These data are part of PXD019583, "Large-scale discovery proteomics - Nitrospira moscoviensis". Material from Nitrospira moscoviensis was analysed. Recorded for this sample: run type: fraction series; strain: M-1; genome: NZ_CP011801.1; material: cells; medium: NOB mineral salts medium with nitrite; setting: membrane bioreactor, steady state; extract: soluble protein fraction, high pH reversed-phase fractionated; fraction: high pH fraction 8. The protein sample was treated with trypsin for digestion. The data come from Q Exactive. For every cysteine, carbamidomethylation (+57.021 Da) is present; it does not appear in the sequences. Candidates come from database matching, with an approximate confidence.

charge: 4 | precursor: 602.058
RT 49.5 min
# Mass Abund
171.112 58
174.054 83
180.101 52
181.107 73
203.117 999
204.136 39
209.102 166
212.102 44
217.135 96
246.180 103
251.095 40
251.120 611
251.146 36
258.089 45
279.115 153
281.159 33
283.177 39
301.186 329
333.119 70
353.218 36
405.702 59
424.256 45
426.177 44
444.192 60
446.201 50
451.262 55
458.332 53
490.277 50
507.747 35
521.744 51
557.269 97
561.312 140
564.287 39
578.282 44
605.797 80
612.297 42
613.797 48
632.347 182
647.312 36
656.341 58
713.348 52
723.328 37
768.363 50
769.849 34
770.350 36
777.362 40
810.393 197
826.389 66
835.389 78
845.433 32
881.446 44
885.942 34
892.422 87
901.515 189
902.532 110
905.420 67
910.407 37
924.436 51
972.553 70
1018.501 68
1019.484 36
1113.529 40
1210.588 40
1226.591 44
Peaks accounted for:
246.180  y2
251.120  a2
279.115  b2
444.192  internal-PCSV
451.262  y8(2+)
458.332  y4
656.341  internal-PCSVLV
901.515  y8
972.553  y9
Plausible peptides:
1. FMLGSTSNHAIHHAPCSVLVVK | probable
PTMs: only the fixed ones
Theoretical neutral mass: 2404.2144 Da
Protein's organism: Nitrospira moscoviensis
Measured neutral mass: 2404.203 Da
Apparently also in the isolation window: HAPALAAFTNPTTNSYK, charge 3, m/z 601.97; its peaks: b2 209.102, b5 490.277, b6 561.312, y5 612.297, b7 632.347, y6 713.348, y7 810.393, y8 924.436